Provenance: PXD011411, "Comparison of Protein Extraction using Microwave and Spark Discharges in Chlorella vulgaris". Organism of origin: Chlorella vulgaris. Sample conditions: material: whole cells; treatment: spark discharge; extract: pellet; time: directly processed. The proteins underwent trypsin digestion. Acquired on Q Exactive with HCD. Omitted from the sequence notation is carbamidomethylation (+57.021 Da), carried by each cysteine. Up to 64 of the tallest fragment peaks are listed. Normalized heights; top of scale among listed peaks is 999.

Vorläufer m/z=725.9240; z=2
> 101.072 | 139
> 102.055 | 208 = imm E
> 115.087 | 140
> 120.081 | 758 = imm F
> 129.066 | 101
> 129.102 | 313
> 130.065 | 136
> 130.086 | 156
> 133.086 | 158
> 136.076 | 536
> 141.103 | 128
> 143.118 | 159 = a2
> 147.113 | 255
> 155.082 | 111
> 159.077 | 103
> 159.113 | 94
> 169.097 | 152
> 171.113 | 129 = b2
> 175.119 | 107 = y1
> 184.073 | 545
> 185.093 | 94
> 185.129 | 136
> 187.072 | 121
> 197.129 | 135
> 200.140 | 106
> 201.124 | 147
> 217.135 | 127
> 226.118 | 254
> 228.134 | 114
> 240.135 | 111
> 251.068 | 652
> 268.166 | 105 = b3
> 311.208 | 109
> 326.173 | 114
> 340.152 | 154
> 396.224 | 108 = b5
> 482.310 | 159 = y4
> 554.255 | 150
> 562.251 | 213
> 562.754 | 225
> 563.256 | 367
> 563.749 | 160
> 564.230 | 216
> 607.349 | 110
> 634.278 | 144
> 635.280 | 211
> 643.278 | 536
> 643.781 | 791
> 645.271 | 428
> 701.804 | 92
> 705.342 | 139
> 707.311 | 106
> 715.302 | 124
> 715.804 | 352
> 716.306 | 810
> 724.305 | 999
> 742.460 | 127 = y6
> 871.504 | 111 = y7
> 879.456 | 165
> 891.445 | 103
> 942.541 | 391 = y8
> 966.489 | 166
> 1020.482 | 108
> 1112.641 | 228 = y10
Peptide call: LGPAGIAEFLPLPR
Confidence: 0.99
PTMs: none
Molecular formula: C69H111N17O17
Error: -0.6 ppm
Intensity explained: 18%
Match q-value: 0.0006
Protein match: Malate dehydrogenase (D9Q98_001635, A0A9D4YZW6)
Precursor neutral mass: 1449.833 Da